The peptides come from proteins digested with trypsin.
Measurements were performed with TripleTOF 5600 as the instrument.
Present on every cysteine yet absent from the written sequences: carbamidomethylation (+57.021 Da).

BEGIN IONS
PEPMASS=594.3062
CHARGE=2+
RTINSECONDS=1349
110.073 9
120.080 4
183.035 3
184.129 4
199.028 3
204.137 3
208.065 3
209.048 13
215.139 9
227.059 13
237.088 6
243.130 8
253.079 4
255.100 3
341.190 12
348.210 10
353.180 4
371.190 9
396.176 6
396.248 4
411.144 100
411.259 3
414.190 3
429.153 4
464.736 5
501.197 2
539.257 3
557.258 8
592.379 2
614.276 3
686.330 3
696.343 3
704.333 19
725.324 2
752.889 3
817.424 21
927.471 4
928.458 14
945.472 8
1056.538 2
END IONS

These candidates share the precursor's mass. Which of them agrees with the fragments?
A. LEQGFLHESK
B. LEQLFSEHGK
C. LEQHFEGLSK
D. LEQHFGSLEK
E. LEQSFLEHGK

Best fit: B
b and y ion matches: 4 for A, 8 for B, 4 for C, 4 for D and 6 for E.

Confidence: firm, 99%
What each peak is: y7 at 817.424 | y6 at 704.333 | y8-NH3 at 928.458 | y3 at 341.190 | b3 at 371.190 | imm. H at 110.073 | a2 at 215.139 | b2 at 243.130 | y8 at 945.472 | y5 at 557.258 | y8-NH3^2+ at 464.736 | imm. F at 120.080 | b3-H2O at 353.180 | y8-H2O at 927.471 | y2 at 204.137 | y5-H2O at 539.257 | y6-H2O at 686.330